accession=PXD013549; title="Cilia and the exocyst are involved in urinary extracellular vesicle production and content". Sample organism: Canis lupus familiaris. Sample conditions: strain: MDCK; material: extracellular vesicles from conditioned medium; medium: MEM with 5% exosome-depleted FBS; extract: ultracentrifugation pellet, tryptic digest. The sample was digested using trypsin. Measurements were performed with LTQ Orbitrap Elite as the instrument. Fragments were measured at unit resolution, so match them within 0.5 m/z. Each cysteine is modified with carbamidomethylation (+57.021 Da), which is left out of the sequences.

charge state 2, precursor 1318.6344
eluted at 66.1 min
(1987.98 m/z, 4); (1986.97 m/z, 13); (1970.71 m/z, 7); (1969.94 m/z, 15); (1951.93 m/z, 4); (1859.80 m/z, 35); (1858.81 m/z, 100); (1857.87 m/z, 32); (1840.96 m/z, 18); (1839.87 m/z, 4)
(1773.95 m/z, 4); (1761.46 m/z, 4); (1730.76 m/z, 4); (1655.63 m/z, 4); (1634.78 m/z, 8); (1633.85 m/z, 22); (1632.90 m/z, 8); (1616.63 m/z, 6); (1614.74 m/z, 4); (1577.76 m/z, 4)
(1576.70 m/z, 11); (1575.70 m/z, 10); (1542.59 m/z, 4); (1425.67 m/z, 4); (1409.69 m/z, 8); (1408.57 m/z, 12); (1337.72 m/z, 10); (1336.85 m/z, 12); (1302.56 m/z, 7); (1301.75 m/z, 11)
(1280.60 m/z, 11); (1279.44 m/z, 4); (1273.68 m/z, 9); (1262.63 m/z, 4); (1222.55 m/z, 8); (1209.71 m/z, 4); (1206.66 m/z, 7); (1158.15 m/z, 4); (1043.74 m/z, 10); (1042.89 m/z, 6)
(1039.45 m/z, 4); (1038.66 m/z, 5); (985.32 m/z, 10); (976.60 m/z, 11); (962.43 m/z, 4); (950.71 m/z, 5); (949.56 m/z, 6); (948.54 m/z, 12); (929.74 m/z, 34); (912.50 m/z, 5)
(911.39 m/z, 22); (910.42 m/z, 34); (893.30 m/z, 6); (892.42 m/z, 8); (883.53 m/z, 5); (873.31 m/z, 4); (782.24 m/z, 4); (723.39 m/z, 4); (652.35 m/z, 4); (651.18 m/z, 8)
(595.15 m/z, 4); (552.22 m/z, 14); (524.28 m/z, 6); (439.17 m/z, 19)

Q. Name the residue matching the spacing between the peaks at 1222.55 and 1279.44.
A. Measured gap 56.89 versus residue mass 57.02: a match to glycine (G).

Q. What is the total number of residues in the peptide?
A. The peptide is 26 residues long.

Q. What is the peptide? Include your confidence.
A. {"[Gln->pyro-Glu]-QAQQIVQPQGPAAGGPSKPGCYDNGK": "secure"}

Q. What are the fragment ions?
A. 439.17 (b_4), 524.28 (a_5), 552.22 (b_5), 892.42 (y_8-18), 910.42 (y_8), 911.39 (y_8 isotope), 929.74 (y_19^2+), 976.60 (a_9), 1038.66 (y_9), 1042.89 (y_21^2+), 1222.55 (y_11), 1262.63 (y_12-17), 1279.44 (y_12), 1575.70 (y_16), 1576.70 (y_16 isotope), 1614.74 (y_17-18), 1839.87 (y_19-18), 1857.87 (y_19)

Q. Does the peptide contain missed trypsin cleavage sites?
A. None.

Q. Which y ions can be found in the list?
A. y8, y9, y11, y12, y16, y19 and y21.